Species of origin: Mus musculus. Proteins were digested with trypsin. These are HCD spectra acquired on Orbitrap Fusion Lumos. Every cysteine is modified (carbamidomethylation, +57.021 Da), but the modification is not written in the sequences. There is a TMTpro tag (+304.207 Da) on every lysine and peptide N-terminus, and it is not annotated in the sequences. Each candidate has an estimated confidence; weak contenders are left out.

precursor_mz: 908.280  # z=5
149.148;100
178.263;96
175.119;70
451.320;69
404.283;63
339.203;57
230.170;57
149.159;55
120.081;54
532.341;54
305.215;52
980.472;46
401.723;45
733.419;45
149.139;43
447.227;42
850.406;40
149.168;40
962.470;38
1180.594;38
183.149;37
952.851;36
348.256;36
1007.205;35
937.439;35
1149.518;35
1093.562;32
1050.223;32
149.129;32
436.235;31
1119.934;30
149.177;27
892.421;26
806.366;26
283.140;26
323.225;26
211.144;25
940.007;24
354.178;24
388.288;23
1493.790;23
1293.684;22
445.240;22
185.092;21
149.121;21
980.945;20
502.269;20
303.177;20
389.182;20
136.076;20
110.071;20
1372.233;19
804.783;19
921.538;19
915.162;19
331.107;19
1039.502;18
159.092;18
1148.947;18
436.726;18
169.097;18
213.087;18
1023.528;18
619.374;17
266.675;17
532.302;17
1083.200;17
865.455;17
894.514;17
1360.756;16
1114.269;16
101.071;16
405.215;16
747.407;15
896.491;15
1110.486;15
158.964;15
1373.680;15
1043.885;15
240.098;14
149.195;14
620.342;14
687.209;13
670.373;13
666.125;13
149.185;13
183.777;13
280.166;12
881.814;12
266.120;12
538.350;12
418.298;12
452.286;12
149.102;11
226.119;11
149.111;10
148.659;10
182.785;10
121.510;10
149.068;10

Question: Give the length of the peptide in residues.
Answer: Number of residues: 32.

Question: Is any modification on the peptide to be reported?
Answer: Modifications to report: none.

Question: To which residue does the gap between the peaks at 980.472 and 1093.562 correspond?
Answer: The spacing comes out at 113.090. That corresponds to leucine or isoleucine (L/I), residue mass 113.084.

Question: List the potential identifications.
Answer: VQSNCSLSPIQYLTDDKTSAQVSLTEGHKFDR
Probability: 99%

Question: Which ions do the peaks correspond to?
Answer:
imm(Q): 101.071
imm(H): 110.071
imm(F): 120.081
imm(Y): 136.076
y1: 175.119
intact tag: 305.215
int. PIQ: 339.203
b1: 404.283
int. IQY: 405.215
int. PIQY: 502.269
y6 2+: 532.302
b2: 532.341
b3: 619.374
b4: 733.419
y10 2+: 747.407
y16 3+: 804.783
y13 2+: 896.491
y19 3+: 915.162
y14 2+: 940.007
y20 3+: 952.851
b6-H2O: 962.470
b6: 980.472
y21 3+: 1007.205
b7: 1093.562
y24 3+: 1119.934
y25 3+: 1148.947
b8: 1180.594
y8: 1293.684
y19 2+: 1372.233
y10: 1493.790

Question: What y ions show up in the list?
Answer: y1, y6, y8, y10, y13, y14, y16, y19, y20, y21, y24 and y25.

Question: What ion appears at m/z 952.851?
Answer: The m/z 952.851 peak is y20 3+, meaning the last 20 residues (LTDDKTSAQVSLTEGHKFDR), charge 3+.